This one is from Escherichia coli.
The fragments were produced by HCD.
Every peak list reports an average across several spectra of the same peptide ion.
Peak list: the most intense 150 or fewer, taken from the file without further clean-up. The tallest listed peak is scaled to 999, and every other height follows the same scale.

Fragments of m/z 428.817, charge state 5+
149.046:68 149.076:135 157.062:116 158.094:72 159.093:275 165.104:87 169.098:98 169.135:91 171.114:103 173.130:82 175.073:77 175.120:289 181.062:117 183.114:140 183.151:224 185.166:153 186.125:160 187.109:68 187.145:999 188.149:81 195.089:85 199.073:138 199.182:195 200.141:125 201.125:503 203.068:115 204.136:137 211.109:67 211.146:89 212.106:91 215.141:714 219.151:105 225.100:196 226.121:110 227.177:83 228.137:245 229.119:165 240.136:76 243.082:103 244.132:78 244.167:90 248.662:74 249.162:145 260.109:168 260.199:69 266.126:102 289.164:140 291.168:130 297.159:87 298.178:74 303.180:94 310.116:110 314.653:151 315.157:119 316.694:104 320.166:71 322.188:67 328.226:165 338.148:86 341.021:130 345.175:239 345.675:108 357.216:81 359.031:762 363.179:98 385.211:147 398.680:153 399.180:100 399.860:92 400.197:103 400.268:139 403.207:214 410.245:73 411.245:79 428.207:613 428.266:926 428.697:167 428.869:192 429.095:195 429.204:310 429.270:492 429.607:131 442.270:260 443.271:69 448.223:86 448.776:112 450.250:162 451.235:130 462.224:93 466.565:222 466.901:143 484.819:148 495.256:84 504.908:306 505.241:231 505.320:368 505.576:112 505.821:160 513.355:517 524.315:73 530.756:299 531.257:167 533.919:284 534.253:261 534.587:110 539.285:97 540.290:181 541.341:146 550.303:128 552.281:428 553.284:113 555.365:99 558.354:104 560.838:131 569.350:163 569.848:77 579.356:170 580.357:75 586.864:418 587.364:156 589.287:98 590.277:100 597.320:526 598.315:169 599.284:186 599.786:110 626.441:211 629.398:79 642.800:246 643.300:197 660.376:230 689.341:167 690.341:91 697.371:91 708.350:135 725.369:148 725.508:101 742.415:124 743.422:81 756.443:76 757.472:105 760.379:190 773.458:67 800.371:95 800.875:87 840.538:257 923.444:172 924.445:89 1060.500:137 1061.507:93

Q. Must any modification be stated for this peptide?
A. No modifications to list.

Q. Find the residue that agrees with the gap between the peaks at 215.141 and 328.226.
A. Between the peaks lies a gap of 113.085, matching leucine or isoleucine (L/I), for which the residue mass is 113.084.

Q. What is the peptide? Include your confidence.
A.
* TLLNVSDLSHHYAHGGFSGK 0.99

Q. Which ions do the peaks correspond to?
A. y2-H2O = 186.125; y2-NH3 = 187.109; a2 = 187.145; a2 13C = 188.149; y2 = 204.136; y4-NH3++ = 211.109; b2 = 215.141; int(AHG) = 266.126; y3 = 291.168; b3 = 328.226; y7++ = 345.175; y7++ 13C = 345.675; int(HGGF) = 399.180; y11+++ = 399.860; y11+++ 13C = 400.197; b4 = 442.270; b4 13C = 443.271; y9++ = 462.224; y13+++ = 466.565; y13+++ 13C = 466.901; y5 = 495.256; y14+++ = 504.908; y14+++ 13C = 505.241; y14+++ 13C2 = 505.576; b5-NH3 = 524.315; y10++ = 530.756; y10++ 13C = 531.257; y15+++ = 533.919; y15+++ 13C = 534.253; y15+++ 13C2 = 534.587; b5 = 541.341; y6 = 552.281; y6 13C = 553.284; y11-H2O++ = 590.277; y11++ = 599.284; y11++ 13C = 599.786; y12++ = 642.800; y12++ 13C = 643.300; y7 = 689.341; y7 13C = 690.341; y8 = 760.379; y15++ = 800.371; y15++ 13C = 800.875; y9 = 923.444; y9 13C = 924.445; y10 = 1060.500; y10 13C = 1061.507

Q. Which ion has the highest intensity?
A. mz=187.145; ion=a2; description=the first 2 residues (TL), charge 1+, minus CO

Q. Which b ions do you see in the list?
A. b2, b3, b4 and b5.

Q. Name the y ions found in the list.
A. y2, y3, y5, y6, y7, y8, y9, y10, y11, y12, y13, y14 and y15.